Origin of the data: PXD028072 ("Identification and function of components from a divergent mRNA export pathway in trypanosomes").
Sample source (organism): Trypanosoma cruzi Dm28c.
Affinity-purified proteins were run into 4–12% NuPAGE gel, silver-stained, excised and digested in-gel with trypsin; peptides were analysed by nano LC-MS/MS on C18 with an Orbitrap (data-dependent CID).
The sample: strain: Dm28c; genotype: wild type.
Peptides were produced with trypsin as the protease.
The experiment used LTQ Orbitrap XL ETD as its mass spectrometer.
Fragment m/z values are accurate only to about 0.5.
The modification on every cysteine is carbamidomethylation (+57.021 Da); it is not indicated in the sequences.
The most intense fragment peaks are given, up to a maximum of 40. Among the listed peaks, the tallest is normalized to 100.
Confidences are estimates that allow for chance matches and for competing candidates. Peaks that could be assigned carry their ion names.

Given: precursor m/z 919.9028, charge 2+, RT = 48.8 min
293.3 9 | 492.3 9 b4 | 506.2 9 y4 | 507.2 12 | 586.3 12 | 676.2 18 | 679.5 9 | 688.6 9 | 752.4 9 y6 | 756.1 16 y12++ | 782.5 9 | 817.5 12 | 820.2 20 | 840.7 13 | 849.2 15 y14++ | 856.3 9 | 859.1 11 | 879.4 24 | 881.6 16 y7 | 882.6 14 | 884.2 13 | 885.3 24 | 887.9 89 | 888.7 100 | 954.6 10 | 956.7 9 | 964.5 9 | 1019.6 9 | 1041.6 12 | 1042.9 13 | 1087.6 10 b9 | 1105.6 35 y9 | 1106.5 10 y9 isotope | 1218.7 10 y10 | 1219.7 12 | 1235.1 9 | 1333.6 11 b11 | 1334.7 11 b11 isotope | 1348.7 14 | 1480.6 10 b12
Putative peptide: [Formyl]-NGEYELSHEFVM[Oxidation]PSR (confidence 85%)
Calculated mass: 1837.7941 Da
Mass error: -1.7 ppm
Intensity explained: 25%
Bond coverage: 9 of 14
Protein's organism: Trypanosoma cruzi
Neutral mass: 1837.791 Da
Order not fixed by the main ion series: G2-E3, S7-H8, F10-V11, P13-R15